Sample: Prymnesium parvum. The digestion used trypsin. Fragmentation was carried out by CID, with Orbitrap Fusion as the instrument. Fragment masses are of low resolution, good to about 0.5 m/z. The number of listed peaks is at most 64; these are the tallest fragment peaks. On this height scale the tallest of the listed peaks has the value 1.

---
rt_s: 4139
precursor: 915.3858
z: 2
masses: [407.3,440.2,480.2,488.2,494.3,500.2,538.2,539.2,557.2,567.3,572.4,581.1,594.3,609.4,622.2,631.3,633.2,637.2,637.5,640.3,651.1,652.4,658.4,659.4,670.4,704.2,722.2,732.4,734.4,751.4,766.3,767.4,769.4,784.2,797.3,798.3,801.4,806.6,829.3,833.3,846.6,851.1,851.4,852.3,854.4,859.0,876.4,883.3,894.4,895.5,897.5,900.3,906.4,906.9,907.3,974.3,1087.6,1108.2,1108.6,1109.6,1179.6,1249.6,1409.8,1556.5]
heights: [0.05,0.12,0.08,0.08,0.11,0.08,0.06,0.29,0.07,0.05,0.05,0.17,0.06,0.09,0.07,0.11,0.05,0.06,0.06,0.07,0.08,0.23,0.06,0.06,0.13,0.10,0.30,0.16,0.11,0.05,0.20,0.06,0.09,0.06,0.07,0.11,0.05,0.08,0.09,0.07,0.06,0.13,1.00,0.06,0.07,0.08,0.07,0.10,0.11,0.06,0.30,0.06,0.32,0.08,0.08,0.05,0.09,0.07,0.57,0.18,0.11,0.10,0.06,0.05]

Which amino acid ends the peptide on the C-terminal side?
K = lysine.

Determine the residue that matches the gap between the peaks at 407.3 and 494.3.
Here the gap is 87.0, a match for serine (S) with its residue mass of 87.0.

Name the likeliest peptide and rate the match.
LC(+57.02)M(+15.99)DDAPVPYASSMEK (confidence 0.99)

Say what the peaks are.
1108.6 is y10, 906.4 is parent-H2O²⁺, 722.2 is b6, 652.4 is y6, 1109.6 is y10 M+1, 494.3 is y4, 1179.6 is y11, 894.4 is y8-H2O, 798.3 is y7-NH3, 1249.6 is b11, 704.2 is b6-H2O, 651.1 is b5, 859.0 is y15²⁺, 797.3 is y7-H2O, 900.3 is b8-H2O, 407.3 is y3, 633.2 is b5-H2O, 801.4 is b7-H2O